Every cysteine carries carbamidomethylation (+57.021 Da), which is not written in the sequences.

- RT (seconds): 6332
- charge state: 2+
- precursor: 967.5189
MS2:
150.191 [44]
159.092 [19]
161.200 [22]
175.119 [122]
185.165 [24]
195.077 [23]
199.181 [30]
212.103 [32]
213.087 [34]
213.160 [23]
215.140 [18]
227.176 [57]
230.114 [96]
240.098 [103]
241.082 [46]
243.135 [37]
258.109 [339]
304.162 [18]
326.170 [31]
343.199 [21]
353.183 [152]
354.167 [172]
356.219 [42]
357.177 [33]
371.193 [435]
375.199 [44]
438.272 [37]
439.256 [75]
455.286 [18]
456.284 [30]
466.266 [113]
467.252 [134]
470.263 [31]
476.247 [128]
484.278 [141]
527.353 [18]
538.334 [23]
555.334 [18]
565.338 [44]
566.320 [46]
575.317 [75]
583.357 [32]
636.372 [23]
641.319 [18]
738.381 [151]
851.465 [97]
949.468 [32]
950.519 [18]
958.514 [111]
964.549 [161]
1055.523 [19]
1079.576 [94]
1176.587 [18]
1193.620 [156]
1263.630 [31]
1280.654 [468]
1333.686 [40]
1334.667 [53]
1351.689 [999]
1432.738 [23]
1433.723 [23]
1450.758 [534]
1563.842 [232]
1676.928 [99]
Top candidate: QELLVASNDLLYVTAER
Assignment confidence: 99%
Chemical formula: C85H140N22O29
Monoisotopic mass: 1933.0157 Da
Precursor error: +3.9 ppm
Residues whose order the peaks leave open: Q1-E2
Peaks accounted for:
mz,ion
175.12,y(1)
304.16,y(2)
375.20,y(3)
476.25,y(4)
575.32,y(5)
738.38,y(6)
851.47,y(7)
964.55,y(8)
1079.58,y(9)
1193.62,y(10)
1280.65,y(11)
1351.69,y(12)
1450.76,y(13)
1563.84,y(14)
1676.93,y(15)
258.11,b(2)
371.19,b(3)
484.28,b(4)
1176.59,y(10)-NH3
1263.63,y(11)-NH3
1333.69,y(12)-H2O
1334.67,y(12)-NH3
1432.74,y(13)-H2O
1433.72,y(13)-NH3
240.10,b(2)-H2O
241.08,b(2)-NH3
353.18,b(3)-H2O
354.17,b(3)-NH3
466.27,b(4)-H2O
467.25,b(4)-NH3
565.34,b(5)-H2O
566.32,b(5)-NH3
636.37,b(6)-H2O
230.11,a(2)
343.20,a(3)
456.28,a(4)
958.51,precursor-H2O++
185.17,internal LV-CO
199.18,internal LL-CO
213.16,internal LV
215.14,internal EL-CO
227.18,internal LL
243.14,internal EL
356.22,internal ELL
455.29,internal ELLV

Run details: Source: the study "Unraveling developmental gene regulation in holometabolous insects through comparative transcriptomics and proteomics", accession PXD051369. Source species: Bombyx mori. The sample: material: whole animal; time: pupa, day 3 post-pupation; stage: pupa. Proteins were digested with trypsin. Fragmentation by HCD; spectra measured on Orbitrap Exploris 480.